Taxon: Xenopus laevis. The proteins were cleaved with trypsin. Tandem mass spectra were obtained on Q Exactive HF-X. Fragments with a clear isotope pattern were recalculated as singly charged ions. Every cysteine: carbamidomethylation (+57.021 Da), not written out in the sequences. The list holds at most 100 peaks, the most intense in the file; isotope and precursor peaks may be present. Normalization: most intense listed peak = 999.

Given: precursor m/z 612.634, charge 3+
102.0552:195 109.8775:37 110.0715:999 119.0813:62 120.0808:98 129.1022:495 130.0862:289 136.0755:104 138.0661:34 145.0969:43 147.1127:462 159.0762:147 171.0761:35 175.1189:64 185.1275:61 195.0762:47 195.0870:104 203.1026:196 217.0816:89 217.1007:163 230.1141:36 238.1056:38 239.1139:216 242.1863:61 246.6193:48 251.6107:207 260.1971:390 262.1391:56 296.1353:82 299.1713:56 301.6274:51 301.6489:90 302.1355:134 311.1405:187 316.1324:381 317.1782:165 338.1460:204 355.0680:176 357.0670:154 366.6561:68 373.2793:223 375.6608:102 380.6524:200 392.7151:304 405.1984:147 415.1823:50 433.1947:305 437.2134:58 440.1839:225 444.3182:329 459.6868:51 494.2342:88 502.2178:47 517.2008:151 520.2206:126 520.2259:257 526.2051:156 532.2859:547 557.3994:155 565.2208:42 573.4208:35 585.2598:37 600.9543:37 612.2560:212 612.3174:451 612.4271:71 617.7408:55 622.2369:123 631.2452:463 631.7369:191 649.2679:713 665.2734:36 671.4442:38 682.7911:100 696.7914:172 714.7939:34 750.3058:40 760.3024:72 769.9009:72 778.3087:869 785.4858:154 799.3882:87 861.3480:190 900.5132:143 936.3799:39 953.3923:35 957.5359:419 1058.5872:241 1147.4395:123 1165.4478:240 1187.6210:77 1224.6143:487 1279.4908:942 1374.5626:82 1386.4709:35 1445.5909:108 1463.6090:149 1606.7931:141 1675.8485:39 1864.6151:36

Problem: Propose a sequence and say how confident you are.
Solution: HTGHSEETGDNNLALLK (confident, 99%)

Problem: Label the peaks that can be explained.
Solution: 102.0552 imm. E, 110.0715 imm. H, 129.1022 y1-18, 130.0862 y1-17, 147.1127 y1, 159.0762 internal-TG, 185.1275 internal-LA, 195.0870 internal-GH, 217.0816 internal-SE, 217.1007 b4^2+, 239.1139 b2, 242.1863 y2-18, 251.6107 b5-18^2+, 260.1971 y2, 296.1353 b3, 299.1713 internal-NLA, 316.1324 b6-18^2+, 373.2793 y3, 380.6524 b7-18^2+, 405.1984 a4, 415.1823 b4-18, 433.1947 b4, 440.1839 b8^2+, 444.3182 y4, 459.6868 b9-18^2+, 502.2178 b5-18, 517.2008 b10-18^2+, 520.2259 b5, 526.2051 b10^2+, 557.3994 y5, 631.2452 b12-18^2+, 631.7369 b12-17^2+, 649.2679 b6, 671.4442 y6, 696.7914 b13^2+, 760.3024 b7-18, 778.3087 b7, 785.4858 y7, 799.3882 y15^2+, 861.3480 b8-18, 900.5132 y8, 936.3799 b9, 957.5359 y9, 1058.5872 y10, 1147.4395 b11-18, 1165.4478 b11, 1187.6210 y11, 1279.4908 b12, 1374.5626 b13-18, 1445.5909 b14-18, 1463.6090 b14

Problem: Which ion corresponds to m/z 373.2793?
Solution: m/z 373.2793 is identified as y3, representing the last 3 residues (LLK), charge 1+.

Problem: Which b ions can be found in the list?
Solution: b2, b3, b4, b5, b6, b7, b8, b9, b10, b11, b12, b13 and b14.

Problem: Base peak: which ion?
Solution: The ion imm. H accounts for m/z 110.0715: the immonium ion of histidine.